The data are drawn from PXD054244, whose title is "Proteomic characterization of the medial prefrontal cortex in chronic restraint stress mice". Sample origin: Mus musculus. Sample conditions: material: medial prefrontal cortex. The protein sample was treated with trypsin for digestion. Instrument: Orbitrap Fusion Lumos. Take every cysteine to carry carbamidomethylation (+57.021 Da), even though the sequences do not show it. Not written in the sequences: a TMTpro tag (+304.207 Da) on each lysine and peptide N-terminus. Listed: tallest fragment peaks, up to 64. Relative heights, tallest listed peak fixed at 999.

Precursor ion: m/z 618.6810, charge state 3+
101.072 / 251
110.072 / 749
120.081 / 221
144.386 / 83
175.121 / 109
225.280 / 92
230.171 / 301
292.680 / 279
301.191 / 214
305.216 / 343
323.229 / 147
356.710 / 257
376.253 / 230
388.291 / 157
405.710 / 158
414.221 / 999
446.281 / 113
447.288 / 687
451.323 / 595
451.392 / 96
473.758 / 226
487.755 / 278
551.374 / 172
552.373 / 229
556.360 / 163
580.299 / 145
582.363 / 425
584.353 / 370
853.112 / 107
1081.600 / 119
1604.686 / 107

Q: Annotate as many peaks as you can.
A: y(1) +K at 451.323; y(2) +M at 582.363; b(1) +A at 376.253; b(2) +A at 447.288; b(3) +H at 584.353; b(3) 2+ at 292.680; b(4) 2+ +Q at 356.710; b(5) 2+ +D at 414.221; b(6) 2+ +F at 487.755; b(8) 2+ +AN at 580.299; b(5)-NH3 2+ at 405.710; a(3) at 556.360; Q immonium at 101.072; H immonium at 110.072; F immonium at 120.081; tag ion at 305.216

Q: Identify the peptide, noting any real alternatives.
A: AAHQDFANIMK (0.99)